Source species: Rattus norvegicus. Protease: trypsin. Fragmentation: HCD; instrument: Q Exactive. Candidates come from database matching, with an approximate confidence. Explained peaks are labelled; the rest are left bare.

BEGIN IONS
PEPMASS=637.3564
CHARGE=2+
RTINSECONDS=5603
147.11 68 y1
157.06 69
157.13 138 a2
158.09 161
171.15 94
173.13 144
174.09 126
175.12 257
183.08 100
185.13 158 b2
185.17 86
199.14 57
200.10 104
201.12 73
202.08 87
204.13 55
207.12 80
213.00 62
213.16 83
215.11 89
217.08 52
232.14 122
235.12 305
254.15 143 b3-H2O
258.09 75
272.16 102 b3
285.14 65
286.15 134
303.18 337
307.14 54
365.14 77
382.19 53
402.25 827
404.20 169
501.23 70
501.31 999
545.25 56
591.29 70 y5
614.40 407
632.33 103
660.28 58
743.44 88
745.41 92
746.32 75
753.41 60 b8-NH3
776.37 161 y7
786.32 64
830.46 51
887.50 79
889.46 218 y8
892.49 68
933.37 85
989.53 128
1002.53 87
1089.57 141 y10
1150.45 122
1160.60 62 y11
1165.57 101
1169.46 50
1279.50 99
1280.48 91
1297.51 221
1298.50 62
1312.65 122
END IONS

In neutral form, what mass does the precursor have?
The m/z less the proton mass (1.00728), all multiplied by 2, is 1272.698 Da.

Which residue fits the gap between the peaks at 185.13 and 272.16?
The gap amounts to 87.03; the matching residue is serine (S) at residue mass 87.03.

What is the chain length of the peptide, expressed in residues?
Its length is 12 residues.

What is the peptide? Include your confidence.
IASILNASLDEK
Confidence: secure, 99%
Looks chimeric with: NSYPHFYDGSEIVVAGR/3 at m/z 637.64, with y1 175.12, b2 202.08, y2 232.14, y3 303.18, b3 365.14, y4 402.25, y5 501.31, y6 614.40, y7 743.44, y9 887.50, b11 1297.51, y12 1312.65